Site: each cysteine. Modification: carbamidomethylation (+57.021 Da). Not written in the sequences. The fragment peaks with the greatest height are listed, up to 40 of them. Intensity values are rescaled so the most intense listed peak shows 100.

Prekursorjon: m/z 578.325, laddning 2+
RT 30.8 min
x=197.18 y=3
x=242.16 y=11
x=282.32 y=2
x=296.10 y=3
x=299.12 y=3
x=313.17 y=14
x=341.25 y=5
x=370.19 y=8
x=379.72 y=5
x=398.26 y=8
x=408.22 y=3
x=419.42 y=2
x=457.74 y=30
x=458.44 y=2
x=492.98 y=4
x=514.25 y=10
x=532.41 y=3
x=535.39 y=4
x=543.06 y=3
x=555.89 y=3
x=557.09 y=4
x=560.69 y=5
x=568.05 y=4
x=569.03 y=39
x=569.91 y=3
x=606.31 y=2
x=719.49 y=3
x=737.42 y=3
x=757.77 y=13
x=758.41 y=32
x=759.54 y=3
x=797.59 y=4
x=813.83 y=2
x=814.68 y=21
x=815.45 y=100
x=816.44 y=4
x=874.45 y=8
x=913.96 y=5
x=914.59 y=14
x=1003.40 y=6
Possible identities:
1. AGLVGPELHEK[Label:13C(6)]	99%
Formula: C45[13C]6H84N14O16
Bond coverage: 8 of 10
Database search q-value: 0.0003
Protein's organism: Mus musculus
Order not fixed by the main ion series: G2-L3, P6-E7
Fragment annotation: 282.32 = y2, 532.41 = y4, 758.41 = y6, 379.72 = y6(2+), 815.45 = y7, 408.22 = y7(2+), 914.59 = y8, 457.74 = y8(2+), 543.06 = y10(2+), 242.16 = b3, 341.25 = b4, 398.26 = b5, 737.42 = b8, 874.45 = b9, 1003.40 = b10, 606.31 = b7-18, 719.49 = b8-18, 313.17 = a4, 514.25 = y9(2+) or y4-18, 569.03 = parent-18(2+), 759.54 = y6+i, 816.44 = y7+i

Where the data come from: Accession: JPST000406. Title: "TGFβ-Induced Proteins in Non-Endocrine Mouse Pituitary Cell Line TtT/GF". The sample was sourced from Mus musculus. Recorded for this sample: strain: TtT/GF; material: cultured cells; silac mix: vehicle (light) and TGFβ (heavy); fraction: fraction 9. Proteolysis: trypsin. The experiment used LTQ Orbitrap as its mass spectrometer. The fragment scans are low resolution (about ±0.5 m/z).